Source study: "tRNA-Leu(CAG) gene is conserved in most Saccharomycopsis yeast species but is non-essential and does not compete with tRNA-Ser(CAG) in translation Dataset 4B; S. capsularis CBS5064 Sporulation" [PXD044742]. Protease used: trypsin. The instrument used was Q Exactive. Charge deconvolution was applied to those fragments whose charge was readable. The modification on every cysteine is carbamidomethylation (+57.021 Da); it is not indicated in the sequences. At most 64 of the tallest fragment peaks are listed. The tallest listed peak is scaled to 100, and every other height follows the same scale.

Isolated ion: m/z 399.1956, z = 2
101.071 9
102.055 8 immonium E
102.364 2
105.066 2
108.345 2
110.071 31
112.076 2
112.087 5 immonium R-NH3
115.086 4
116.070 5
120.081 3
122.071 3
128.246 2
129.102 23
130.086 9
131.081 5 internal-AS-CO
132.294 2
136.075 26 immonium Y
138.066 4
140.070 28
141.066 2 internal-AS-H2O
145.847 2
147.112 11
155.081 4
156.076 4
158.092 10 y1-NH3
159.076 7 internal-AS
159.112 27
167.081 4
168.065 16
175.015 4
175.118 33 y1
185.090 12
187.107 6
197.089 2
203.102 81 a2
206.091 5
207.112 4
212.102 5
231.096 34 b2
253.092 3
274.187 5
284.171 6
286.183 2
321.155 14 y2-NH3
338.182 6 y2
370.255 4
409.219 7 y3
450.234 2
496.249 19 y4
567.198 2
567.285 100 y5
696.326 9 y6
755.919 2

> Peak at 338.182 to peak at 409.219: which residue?
The distance between the peaks is 71.037, which fits the residue mass of alanine (A), 71.037.

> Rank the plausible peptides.
TEASAYR
Estimated probability: 90%

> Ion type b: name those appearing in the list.
b2.

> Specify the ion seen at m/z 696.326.
The signal at m/z 696.326 corresponds to y6, namely the last 6 residues (EASAYR), charge 1+.

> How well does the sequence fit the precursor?
Calculated m/z: 399.1930; error: +6.4 ppm.